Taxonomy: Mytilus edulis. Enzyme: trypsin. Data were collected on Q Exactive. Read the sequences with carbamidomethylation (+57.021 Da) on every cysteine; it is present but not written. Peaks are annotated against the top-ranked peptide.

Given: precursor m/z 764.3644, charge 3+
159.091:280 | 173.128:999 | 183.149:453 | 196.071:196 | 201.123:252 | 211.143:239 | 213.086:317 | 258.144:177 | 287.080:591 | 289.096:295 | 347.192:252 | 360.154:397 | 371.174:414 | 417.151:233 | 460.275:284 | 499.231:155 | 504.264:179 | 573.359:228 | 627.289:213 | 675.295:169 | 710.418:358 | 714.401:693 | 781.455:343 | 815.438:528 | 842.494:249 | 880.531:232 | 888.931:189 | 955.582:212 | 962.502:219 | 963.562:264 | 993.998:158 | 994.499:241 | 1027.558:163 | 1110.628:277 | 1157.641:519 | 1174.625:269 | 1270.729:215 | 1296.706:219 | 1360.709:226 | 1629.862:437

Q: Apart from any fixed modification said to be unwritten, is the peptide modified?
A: Yes, it has oxidation on M11.

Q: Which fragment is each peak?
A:
ion	m/z
W immonium	159.091
y2-H2O	258.144
b3-H2O	287.080
y3	347.192
int(CPI)	371.174
int(CQQ)	417.151
y4	460.275
int(PICQ)	499.231
y5	573.359
int(PICQQ)	627.289
y6	710.418
y7	781.455
y8	880.531
y14++	888.931
y9-CH4SO	963.562
y16++	993.998
y16++ isotope	994.499
y9	1027.558
y10-CH4SO	1110.628
y10	1174.625
y11-CH4SO	1296.706
y11	1360.709

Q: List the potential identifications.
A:
1) GSCPICQQWFM(+15.99)VAHLLAEK | 0.99
Apparently also in the isolation window: TVGNAGYPDFISDIKPIIEDK (3+), giving b2 201.123, y4 504.264, y6 714.401, y7 842.494, y8 955.582, y10 1157.641, y11 1270.729, y14 1629.862